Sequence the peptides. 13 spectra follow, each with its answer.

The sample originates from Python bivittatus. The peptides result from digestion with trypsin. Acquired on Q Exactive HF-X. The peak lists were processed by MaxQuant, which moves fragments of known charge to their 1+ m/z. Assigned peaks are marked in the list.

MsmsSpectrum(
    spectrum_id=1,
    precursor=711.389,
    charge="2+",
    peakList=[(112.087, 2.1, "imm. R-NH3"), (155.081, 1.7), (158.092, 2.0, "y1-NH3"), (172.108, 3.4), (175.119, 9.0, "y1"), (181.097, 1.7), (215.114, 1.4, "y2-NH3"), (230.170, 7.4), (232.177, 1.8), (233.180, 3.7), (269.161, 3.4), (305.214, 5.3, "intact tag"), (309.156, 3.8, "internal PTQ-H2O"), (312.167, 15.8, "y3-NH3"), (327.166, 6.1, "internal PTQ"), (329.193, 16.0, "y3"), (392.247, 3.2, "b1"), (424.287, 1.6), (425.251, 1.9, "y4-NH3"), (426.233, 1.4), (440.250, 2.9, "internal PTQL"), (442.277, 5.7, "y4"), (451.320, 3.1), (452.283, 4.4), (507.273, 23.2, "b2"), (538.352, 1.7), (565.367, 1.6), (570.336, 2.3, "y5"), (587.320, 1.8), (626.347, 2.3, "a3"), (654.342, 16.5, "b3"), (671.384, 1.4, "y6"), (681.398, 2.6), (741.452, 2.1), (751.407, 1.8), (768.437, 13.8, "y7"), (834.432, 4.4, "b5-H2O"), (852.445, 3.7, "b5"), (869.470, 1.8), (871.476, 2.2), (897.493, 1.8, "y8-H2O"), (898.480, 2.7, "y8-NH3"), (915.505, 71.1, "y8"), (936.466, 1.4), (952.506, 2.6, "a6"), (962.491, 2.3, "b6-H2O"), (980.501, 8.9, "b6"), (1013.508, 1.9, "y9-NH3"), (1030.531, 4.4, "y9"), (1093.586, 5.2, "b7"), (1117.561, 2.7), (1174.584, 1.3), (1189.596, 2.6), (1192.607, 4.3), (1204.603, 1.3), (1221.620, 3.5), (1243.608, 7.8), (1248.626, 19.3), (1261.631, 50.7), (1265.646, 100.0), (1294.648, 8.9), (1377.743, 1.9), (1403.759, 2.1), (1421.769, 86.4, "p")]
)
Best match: [+304.2071]-SDFPTQLPGR (confidence 0.99)
Modified residues: a TMTpro tag on the N-terminus | Cleavages seen: 8 of 9 | Source protein: Isoleucine--tRNA ligase, mitochondrial (IARS2, A0A9F2WAB4)

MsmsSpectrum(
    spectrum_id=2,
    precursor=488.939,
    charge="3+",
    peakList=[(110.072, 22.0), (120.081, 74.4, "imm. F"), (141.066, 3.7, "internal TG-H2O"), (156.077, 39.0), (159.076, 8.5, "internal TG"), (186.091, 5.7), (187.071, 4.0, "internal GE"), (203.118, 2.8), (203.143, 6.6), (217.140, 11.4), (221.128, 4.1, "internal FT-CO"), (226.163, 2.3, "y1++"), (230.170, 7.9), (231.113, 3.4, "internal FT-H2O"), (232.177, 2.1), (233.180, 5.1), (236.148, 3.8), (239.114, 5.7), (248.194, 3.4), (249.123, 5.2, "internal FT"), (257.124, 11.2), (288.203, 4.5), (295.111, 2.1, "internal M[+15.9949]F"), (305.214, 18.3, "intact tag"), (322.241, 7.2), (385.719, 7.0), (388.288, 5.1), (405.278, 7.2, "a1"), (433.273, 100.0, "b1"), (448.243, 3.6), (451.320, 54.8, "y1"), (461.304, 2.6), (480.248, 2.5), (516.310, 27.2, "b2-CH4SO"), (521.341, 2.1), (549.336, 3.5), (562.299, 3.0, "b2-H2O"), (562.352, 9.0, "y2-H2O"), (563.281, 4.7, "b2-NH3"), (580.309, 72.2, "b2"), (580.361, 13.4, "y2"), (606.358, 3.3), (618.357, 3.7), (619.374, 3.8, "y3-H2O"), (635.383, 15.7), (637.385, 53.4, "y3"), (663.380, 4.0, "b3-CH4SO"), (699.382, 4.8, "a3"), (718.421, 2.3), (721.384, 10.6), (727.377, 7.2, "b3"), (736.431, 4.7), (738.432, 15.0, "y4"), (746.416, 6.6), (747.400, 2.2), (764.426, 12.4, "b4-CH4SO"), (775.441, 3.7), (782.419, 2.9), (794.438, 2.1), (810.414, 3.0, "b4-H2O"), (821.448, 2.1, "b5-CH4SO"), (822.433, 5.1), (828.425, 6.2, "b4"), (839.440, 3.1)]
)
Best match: [+304.2071]-QM[+15.9949]FTGEK[+304.2071] (confidence 0.99)
Modified residues: a TMTpro tag on the N-terminus, oxidation on M2 and a TMTpro tag on K7 | Cleavages seen: 6 of 6 | Source protein: Glucose-6-phosphate isomerase (GPI, A0A9F2WK37)

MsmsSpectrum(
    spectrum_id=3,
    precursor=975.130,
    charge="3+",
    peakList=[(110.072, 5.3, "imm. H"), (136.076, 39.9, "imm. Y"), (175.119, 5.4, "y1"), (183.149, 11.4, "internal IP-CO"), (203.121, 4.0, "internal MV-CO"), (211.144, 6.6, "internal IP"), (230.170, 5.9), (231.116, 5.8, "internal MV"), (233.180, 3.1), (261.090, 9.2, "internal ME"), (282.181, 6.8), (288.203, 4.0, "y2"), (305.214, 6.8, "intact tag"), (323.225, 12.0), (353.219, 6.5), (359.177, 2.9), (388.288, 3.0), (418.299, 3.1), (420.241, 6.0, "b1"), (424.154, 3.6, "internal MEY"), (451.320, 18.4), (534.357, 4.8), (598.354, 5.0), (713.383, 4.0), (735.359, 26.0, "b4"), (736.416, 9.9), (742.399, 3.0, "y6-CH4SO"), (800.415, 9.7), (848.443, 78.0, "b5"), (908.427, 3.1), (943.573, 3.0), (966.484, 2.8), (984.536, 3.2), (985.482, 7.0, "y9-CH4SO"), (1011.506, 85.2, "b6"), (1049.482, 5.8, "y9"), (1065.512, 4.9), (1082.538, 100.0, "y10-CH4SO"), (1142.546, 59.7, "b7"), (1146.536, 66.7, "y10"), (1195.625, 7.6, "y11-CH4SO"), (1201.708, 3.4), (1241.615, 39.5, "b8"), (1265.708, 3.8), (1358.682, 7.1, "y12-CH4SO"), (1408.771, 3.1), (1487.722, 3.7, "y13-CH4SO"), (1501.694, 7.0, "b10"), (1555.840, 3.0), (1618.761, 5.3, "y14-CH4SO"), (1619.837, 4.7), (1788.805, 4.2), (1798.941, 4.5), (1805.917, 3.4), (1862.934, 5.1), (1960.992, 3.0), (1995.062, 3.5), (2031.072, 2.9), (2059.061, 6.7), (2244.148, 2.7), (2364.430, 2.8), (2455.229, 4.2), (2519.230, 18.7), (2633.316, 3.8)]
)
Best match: [+304.2071]-DNSNLYMVMEYIPGGEM[+15.9949]FSHLR (confidence 0.99)
Modified residues: a TMTpro tag on the N-terminus and oxidation on M17 | Cleavages seen: 11 of 21 | Source protein: cAMP-dependent protein kinase catalytic subunit alpha (LOC103052934, A0A9F5N463)

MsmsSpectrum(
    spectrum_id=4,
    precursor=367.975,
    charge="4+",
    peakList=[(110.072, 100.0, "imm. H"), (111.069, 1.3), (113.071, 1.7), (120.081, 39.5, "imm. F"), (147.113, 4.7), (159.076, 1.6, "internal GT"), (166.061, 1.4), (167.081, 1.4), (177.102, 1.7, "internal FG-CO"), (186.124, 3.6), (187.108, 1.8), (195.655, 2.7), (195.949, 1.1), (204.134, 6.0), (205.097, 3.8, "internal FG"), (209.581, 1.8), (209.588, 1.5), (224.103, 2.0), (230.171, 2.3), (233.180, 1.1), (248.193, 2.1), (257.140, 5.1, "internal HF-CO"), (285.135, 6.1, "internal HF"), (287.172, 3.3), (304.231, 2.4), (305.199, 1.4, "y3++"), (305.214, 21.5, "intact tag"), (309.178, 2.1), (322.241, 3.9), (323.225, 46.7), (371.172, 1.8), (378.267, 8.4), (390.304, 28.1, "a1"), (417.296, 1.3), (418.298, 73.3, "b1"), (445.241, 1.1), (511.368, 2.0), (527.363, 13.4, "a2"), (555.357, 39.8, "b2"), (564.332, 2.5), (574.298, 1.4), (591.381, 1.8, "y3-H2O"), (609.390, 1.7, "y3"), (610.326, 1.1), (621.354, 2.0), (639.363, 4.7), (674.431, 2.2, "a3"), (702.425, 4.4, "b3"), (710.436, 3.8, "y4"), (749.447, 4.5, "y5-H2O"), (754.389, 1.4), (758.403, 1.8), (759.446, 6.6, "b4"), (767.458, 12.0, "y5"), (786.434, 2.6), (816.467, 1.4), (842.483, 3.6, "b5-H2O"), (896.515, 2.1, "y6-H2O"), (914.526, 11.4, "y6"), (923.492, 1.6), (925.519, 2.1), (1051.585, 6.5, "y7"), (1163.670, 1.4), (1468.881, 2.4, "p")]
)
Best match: [+304.2071]-IHFGTTGK[+304.2071] (confidence 0.99)
Modified residues: a TMTpro tag on the N-terminus and a TMTpro tag on K8 | Cleavages seen: 5 of 7 | Source protein: Myosin heavy chain, cardiac muscle isoform isoform X3 (LOC103050634, A0A9F2QWV4)

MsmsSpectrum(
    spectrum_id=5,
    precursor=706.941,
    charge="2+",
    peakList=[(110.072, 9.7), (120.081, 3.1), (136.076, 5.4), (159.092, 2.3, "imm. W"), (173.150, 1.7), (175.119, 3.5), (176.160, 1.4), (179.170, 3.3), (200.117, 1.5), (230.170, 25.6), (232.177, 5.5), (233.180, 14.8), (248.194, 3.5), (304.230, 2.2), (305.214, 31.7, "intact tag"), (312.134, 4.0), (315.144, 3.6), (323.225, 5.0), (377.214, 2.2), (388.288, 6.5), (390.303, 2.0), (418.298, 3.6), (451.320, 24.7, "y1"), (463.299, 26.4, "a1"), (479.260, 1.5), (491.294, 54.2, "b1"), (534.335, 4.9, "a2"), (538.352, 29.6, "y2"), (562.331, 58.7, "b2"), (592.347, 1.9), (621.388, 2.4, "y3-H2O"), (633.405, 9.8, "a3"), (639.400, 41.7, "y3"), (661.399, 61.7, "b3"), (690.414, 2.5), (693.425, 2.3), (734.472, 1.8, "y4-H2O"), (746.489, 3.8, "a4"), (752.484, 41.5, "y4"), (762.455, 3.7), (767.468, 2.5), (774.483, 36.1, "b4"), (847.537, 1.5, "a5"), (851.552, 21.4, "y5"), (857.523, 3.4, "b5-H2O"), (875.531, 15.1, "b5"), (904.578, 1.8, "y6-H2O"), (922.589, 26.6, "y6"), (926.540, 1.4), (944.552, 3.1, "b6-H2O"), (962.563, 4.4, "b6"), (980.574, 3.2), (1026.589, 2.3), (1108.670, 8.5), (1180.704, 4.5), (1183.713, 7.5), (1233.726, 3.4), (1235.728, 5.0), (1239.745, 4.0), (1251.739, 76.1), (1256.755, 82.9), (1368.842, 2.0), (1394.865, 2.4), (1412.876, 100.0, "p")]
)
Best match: [+304.2071]-WAVLTSK[+304.2071] (confidence 0.99)
Modified residues: a TMTpro tag on the N-terminus and a TMTpro tag on K7 | Cleavages seen: 6 of 6 | Source protein: Neuropilin-1-like (LOC103059136, A0A9F2RAX6)

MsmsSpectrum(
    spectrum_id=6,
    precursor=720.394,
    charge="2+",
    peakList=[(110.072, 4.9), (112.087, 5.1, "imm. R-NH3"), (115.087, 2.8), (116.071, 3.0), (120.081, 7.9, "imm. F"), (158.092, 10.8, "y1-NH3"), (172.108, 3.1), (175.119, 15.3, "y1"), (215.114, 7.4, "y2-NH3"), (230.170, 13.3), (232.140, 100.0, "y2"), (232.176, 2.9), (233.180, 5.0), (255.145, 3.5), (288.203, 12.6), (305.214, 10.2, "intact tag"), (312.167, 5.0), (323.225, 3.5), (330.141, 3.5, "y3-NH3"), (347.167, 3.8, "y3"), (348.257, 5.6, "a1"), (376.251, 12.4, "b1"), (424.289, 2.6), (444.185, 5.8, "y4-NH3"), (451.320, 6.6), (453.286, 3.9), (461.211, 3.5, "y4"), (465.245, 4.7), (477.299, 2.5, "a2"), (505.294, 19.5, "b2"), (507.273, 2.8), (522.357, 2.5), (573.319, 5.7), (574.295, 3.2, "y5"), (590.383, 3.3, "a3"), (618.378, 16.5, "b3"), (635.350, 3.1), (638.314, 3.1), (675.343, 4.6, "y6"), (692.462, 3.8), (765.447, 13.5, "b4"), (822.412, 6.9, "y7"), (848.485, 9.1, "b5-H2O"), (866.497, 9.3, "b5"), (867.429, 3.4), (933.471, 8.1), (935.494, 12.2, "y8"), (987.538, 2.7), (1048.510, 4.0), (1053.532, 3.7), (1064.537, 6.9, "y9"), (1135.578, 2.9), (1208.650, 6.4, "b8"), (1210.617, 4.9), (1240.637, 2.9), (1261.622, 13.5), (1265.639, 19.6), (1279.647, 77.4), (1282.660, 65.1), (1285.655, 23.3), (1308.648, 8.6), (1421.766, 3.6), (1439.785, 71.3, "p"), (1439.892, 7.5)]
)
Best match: [+304.2071]-AEIFTLNDGR (confidence 0.99)
Modified residues: a TMTpro tag on the N-terminus | Cleavages seen: 9 of 9 | Source protein: Vacuolar protein-sorting-associated protein 25 (VPS25, A0A9F2WFS6)

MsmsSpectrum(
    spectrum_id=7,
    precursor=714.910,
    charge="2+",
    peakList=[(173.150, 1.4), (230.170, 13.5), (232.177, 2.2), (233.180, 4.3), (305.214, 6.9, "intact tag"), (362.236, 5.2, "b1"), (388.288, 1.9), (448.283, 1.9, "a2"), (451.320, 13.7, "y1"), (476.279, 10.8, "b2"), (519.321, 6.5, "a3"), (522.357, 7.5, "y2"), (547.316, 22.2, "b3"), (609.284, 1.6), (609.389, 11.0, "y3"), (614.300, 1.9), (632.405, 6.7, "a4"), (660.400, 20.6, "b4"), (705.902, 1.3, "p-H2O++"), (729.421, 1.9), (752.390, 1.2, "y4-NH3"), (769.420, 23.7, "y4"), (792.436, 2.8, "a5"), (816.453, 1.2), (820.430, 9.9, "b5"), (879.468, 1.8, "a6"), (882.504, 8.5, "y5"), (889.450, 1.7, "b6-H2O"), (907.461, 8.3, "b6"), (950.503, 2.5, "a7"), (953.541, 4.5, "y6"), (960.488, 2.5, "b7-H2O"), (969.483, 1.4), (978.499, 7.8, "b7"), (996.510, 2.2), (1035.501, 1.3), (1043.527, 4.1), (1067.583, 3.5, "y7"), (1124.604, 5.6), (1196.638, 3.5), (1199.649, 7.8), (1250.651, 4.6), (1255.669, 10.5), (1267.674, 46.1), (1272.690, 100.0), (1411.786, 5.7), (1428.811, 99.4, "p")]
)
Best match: [+304.2071]-GNAIC[+57.0215]SAK[+304.2071] (confidence 0.99)
Modified residues: a TMTpro tag on the N-terminus, carbamidomethylation on C5 and a TMTpro tag on K8 | Cleavages seen: 7 of 7 | Source protein: Titin (TTN, A0A9F5I8Y1)

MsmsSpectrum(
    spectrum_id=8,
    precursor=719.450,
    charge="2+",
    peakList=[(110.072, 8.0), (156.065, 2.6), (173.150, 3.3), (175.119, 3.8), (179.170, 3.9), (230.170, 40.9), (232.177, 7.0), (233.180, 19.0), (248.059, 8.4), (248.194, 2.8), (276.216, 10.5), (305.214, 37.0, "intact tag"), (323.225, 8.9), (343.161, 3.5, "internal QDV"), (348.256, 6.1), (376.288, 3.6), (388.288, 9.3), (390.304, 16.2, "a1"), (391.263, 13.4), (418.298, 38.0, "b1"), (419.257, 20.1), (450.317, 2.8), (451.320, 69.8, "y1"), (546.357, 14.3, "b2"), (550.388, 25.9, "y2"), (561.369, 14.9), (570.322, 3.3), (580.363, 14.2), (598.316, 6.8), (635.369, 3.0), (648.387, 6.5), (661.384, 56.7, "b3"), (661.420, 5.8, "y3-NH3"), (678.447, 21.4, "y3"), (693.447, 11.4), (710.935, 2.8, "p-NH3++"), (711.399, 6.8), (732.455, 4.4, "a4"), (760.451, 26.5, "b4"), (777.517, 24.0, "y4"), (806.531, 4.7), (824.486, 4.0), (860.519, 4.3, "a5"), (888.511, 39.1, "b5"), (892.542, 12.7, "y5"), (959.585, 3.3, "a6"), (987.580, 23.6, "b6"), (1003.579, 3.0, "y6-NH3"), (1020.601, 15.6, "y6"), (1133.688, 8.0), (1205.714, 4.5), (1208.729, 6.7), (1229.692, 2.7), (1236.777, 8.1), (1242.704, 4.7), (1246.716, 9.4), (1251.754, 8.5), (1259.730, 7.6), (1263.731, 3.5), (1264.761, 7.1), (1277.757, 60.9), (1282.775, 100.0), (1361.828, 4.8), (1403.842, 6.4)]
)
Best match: [+304.2071]-LQDVQVK[+304.2071] (confidence 0.99)
Modified residues: a TMTpro tag on the N-terminus and a TMTpro tag on K7 | Cleavages seen: 6 of 6 | Source protein: N-acetylgalactosamine kinase (GALK2, A0A9F2KUM6)

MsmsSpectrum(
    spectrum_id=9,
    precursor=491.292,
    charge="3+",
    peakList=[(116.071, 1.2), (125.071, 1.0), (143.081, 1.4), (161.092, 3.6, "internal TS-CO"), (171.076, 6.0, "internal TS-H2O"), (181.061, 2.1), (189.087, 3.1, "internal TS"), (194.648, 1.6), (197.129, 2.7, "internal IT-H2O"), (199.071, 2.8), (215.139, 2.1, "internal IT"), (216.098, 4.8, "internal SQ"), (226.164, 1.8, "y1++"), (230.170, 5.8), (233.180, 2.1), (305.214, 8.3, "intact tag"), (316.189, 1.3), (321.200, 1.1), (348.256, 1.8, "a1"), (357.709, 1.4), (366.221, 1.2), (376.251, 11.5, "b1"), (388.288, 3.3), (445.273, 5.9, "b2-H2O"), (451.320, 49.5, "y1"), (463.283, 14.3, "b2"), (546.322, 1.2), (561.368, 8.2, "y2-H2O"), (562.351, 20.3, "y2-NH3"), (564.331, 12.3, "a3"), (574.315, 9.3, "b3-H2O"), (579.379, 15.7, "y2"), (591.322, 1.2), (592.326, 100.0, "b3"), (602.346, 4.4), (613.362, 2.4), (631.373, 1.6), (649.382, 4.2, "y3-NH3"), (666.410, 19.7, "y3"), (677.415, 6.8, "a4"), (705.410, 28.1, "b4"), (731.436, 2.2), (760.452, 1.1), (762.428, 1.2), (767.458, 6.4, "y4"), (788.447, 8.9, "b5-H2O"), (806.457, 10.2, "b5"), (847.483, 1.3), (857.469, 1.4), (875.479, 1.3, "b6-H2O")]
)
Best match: [+304.2071]-ASEITSQK[+304.2071] (confidence 0.99)
Modified residues: a TMTpro tag on the N-terminus and a TMTpro tag on K8 | Cleavages seen: 7 of 7 | Source protein: Nebulette isoform X1 (NEBL, A0A9F2NVJ8)

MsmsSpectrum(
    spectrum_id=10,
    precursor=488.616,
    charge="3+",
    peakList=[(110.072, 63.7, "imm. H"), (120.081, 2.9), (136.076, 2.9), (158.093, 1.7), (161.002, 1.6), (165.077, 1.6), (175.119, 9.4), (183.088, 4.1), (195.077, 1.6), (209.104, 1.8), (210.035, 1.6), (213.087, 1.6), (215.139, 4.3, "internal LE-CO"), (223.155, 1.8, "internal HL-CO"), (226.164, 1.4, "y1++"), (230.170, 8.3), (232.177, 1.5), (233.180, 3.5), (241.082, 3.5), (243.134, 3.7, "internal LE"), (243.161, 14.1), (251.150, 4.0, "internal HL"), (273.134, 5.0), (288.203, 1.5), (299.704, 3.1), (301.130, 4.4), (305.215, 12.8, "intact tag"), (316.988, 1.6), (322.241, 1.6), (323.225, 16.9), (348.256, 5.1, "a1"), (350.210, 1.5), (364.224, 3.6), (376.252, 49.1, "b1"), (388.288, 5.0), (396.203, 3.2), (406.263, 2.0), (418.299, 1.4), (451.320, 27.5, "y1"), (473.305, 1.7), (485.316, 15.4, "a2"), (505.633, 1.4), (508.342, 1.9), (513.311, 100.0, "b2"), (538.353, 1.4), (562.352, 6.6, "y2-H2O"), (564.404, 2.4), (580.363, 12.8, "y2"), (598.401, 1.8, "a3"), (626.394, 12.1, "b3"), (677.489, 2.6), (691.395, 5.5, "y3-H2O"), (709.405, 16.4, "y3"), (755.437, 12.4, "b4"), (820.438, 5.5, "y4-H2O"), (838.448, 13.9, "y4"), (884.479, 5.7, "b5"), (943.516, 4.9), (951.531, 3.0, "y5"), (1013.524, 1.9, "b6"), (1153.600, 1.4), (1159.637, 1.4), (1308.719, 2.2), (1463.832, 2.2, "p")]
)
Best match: [+304.2071]-AHLEEEK[+304.2071] (confidence 0.99)
Modified residues: a TMTpro tag on the N-terminus and a TMTpro tag on K7 | Cleavages seen: 6 of 6 | Source protein: Cell cycle progression protein 1 isoform X1 (CCPG1, A0A9F5N1P5)

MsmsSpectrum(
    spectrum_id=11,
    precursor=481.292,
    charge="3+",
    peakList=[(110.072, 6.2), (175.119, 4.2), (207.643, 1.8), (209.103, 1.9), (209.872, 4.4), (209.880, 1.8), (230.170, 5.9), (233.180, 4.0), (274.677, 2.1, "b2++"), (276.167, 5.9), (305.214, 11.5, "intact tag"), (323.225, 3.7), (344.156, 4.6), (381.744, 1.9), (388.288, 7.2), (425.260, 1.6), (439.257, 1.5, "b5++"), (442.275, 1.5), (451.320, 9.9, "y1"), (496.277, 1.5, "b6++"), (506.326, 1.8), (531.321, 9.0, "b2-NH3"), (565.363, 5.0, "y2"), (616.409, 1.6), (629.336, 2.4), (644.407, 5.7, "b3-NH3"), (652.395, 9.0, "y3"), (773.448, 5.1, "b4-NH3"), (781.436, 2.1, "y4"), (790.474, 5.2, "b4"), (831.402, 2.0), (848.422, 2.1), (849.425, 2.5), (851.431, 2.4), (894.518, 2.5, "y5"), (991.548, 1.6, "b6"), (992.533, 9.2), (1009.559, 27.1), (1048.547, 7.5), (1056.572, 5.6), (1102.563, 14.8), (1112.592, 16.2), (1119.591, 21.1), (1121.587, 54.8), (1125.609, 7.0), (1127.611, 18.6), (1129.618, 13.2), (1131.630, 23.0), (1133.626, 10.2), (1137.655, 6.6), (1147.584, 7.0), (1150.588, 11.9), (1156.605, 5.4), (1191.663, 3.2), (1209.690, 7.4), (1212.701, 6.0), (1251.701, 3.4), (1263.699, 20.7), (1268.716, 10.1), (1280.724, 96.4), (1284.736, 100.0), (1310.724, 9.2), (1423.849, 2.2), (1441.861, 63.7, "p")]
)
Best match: [+304.2071]-SRLESNK[+304.2071] (confidence 0.90)
Modified residues: a TMTpro tag on the N-terminus and a TMTpro tag on K7 | Cleavages seen: 5 of 6 | Source protein: CAP-Gly domain-containing linker protein 1 isoform X1 (CLIP1, A0A9F5INY3)

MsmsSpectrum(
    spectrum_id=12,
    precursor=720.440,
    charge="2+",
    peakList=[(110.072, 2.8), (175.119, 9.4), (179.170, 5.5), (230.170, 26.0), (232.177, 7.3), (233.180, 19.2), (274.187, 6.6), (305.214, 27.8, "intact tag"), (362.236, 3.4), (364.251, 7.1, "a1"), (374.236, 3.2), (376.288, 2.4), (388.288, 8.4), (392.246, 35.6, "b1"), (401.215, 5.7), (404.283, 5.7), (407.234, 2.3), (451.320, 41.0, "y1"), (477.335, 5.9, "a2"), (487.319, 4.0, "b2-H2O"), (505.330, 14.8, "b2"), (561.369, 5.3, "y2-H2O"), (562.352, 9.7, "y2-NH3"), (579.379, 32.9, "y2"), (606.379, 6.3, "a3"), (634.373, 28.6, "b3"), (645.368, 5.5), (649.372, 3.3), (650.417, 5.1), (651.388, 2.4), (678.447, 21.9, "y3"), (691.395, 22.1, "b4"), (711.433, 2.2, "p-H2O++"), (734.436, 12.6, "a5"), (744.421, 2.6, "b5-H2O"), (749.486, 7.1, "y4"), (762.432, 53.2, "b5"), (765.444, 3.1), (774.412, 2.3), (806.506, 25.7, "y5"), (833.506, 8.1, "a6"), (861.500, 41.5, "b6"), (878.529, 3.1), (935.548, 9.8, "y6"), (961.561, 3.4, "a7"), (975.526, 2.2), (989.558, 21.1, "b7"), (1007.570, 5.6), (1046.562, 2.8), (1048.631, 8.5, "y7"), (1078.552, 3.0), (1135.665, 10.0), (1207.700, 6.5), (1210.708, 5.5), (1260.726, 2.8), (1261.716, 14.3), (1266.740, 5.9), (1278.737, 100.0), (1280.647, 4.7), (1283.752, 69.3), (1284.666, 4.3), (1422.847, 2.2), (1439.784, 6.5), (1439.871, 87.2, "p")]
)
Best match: [+304.2071]-SLEGAVQK[+304.2071] (confidence 0.99)
Modified residues: a TMTpro tag on the N-terminus and a TMTpro tag on K8 | Cleavages seen: 7 of 7 | Source protein: Cytoskeleton-associated protein 4 (CKAP4, A0A9F2QY41)

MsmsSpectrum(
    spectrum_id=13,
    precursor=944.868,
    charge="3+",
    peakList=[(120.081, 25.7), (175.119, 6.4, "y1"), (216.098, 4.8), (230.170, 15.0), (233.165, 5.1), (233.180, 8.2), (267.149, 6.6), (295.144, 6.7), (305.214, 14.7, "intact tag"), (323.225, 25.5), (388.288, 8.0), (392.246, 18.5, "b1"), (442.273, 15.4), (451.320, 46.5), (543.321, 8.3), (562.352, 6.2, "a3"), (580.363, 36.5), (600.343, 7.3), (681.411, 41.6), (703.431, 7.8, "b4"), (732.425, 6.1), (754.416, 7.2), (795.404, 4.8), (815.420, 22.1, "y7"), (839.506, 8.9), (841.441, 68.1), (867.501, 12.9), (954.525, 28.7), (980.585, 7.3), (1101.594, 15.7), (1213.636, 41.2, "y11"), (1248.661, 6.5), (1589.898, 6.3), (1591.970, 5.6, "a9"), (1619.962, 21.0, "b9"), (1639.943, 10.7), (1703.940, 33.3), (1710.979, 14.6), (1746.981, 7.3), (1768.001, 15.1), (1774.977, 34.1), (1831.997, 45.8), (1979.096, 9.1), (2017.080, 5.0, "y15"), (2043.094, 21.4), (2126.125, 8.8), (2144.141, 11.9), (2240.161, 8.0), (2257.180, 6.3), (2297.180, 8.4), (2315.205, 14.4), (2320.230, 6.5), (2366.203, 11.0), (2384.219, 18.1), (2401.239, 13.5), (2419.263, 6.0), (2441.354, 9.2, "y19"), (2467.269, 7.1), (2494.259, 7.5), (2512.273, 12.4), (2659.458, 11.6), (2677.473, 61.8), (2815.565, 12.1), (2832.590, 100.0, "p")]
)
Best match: [+304.2071]-SPTLIEQNK[+304.2071]PSTLPMVNQAR (confidence 0.90)
Modified residues: a TMTpro tag on the N-terminus and a TMTpro tag on K9 | Cleavages seen: 6 of 19 | Source protein: Xin actin-binding repeat-containing protein 1-like (LOC103065898, A0A9F5MTW9)